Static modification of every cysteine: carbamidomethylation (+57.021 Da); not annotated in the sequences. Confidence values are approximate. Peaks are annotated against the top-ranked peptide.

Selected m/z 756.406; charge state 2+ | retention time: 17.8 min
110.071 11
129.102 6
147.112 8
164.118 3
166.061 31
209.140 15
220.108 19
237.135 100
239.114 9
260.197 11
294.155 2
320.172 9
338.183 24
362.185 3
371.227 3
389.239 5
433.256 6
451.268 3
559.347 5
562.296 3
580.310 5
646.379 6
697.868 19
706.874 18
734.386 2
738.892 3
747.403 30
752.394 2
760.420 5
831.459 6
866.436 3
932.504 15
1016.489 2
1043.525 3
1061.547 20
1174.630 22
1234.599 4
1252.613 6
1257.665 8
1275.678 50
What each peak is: 147.112 -> y1+ +K, 260.197 -> y2+ +L, 389.239 -> y3+ +E, 559.347 -> y5+ +GL, 646.379 -> y6+ +S, 760.420 -> y7+ +N, 831.459 -> y8+ +A, 932.504 -> y9+ +T, 1061.547 -> y10+ +E, 1174.630 -> y11+ +L, 1275.678 -> y12+ +T, 706.874 -> y13++ +H, 237.135 -> b2+ +VH, 338.183 -> b3+ +T, 451.268 -> b4+ +L, 580.310 -> b5+ +E, 752.394 -> b7+ +TA, 866.436 -> b8+ +N, 562.296 -> b11++ +SGL, 1252.613 -> b12+ +E, 129.102 -> y1-H2O+, 371.227 -> y3-H2O+, 1257.665 -> y12-H2O+, 697.868 -> y13-H2O++, 320.172 -> b3-H2O+, 433.256 -> b4-H2O+, 734.386 -> b7-H2O+, 1234.599 -> b12-H2O+, 209.140 -> a2+, 747.403 -> prec-H2O++, 239.114 -> int HT, 110.071 -> imm. H
Potential peptides: {"VHTLETANSGLELK": "99%"}
Molecular formula: C65H110N18O23; Calculated mass: 1510.7991 Da; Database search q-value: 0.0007; Precursor neutral mass: 1510.797 Da

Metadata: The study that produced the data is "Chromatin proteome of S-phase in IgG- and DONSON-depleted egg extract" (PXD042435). Biological source: Xenopus laevis. The sample: material: egg extract replicating chromatin; fraction: band 09. The protein sample was treated with trypsin for digestion. Instrument: Orbitrap Fusion Lumos.